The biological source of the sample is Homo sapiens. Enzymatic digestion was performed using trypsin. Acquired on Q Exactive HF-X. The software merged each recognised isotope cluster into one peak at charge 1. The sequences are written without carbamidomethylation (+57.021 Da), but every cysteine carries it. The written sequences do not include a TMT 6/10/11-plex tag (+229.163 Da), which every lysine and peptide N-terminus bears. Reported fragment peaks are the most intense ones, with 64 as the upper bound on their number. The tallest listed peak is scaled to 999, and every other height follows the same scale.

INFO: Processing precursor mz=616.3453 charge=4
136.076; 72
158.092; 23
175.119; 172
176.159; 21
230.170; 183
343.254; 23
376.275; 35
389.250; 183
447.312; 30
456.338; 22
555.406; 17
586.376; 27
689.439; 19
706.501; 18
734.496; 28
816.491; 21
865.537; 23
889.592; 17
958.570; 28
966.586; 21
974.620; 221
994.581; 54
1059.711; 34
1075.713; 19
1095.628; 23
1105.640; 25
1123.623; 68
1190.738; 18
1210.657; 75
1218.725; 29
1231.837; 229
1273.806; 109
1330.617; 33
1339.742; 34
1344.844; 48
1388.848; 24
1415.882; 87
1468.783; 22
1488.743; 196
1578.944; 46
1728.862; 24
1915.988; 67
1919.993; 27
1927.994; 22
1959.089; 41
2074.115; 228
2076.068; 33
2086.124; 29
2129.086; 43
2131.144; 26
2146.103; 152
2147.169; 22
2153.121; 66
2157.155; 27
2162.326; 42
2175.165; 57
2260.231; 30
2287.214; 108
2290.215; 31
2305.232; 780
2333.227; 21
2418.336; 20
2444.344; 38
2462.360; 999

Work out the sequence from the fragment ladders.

The 4+ precursor ion, m/z 616.3453, has neutral mass 2461.352 Da.

y ladder from the C-terminus, baseline water + proton = 19.018:
y1 175.119: +156.101 = R
y3 389.250: +214.131 = possibly L/I + T
y? 974.620: +585.370 = a stretch of undetermined residues
y? 1339.742: +365.122 = a stretch of undetermined residues
y? 1468.783: +129.041 = E
y? 1728.862: +260.079 = possibly E + M
y? 2086.124: +357.262 = K(+229.16)
MH+ - last y ion: 376.24 = F with the terminal +229.16

b ions read from the N-terminal end; the starting point is a proton (1.007):
b2 734.496: +733.489 = possibly F + K(+229.16), after taking off the terminal +229.16
b3 865.537: +131.041 = M
b4 994.581: +129.044 = E
b5 1123.623: +129.042 = E
b6 1210.657: +87.034 = S
b8 1488.743: +278.086 = possibly D + Y, or M + M(+15.99)
b10 1959.089: +470.346 = possibly K(+229.16) + L/I
b11 2074.115: +115.026 = D
b12 2175.165: +101.050 = T
Remainder from the last b ion to MH+ minus water: 269.18 = possibly L/I + R

Between the cleavages of b 2175.165 and y 175.119, by the precursor mass: 113.08 = L/I

Result: FKMEES[278.086][470.346]DTLR, incomplete where a mass is shown. Read L as L or I.

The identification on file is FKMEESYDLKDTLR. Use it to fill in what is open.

278.086 Da is YD, whose residues add up to 278.090.
470.346 Da is LK[+229.1629], whose residues add up to 470.342.
The whole peptide comes to 2461.350 Da, against 2461.352 measured.

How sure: high
Matched peaks: 175.119 -> y1 +R, 389.250 -> y3 +TL, 974.620 -> y6 +LKD, 1339.742 -> y9 +SYD, 1468.783 -> y10 +E, 1728.862 -> y12 +ME, 2086.124 -> y13 +K, 734.496 -> b2 +FK, 865.537 -> b3 +M, 994.581 -> b4 +E, 1123.623 -> b5 +E, 1210.657 -> b6 +S, 1488.743 -> b8 +YD, 1959.089 -> b10 +LK, 2074.115 -> b11 +D, 2175.165 -> b12 +T, 158.092 -> y1-NH3, 2157.155 -> b12-H2O, 706.501 -> a2, 966.586 -> a4, 1095.628 -> a5, 2147.169 -> a12, 2462.360 -> parent, 586.376 -> int(DLK), 136.076 -> imm(Y), 230.170 -> tag ion